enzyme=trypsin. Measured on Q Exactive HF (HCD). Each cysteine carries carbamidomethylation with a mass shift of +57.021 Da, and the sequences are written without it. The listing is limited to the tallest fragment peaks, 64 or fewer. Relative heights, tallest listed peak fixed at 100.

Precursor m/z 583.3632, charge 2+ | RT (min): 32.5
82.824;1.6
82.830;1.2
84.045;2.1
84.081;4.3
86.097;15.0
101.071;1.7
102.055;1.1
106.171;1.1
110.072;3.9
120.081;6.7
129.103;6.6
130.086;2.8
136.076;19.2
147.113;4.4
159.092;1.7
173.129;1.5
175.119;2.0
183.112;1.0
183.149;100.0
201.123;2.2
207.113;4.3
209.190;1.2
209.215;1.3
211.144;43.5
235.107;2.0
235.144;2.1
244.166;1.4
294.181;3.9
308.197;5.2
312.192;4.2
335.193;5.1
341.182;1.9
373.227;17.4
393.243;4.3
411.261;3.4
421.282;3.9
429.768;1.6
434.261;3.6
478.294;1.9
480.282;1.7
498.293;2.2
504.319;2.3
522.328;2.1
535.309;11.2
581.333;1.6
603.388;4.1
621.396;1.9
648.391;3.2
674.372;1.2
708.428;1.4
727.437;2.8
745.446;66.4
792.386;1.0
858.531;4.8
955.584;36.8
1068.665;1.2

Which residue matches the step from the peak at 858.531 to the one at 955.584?
A residue mass of 97.053, that of proline (P), matches the observed gap of 97.053.

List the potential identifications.
* PLPLPITVSTK	near certain, 99%

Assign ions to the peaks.
147.113: y1 +K, 335.193: y3 +ST, 434.261: y4 +V, 535.309: y5 +T, 648.391: y6 +I, 745.446: y7 +P, 373.227: y7^2, 858.531: y8 +L, 429.768: y8^2, 955.584: y9 +P, 478.294: y9^2, 1068.665: y10 +L, 211.144: b2 +PL, 308.197: b3 +P, 421.282: b4 +L, 129.103: y1-H2O, 130.086: y1-NH3, 727.437: y7-H2O, 183.149: a2, 173.129: internal TV-CO, 183.112: internal TV-H2O, 201.123: internal TV, 294.181: internal PIT-H2O, 312.192: internal PIT, 411.261: internal PITV, 498.293: internal PITVS, 522.328: internal PLPIT, 621.396: internal PLPITV, 84.081: imm K-NH3, 86.097: imm L/I

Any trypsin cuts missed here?
Zero missed sites.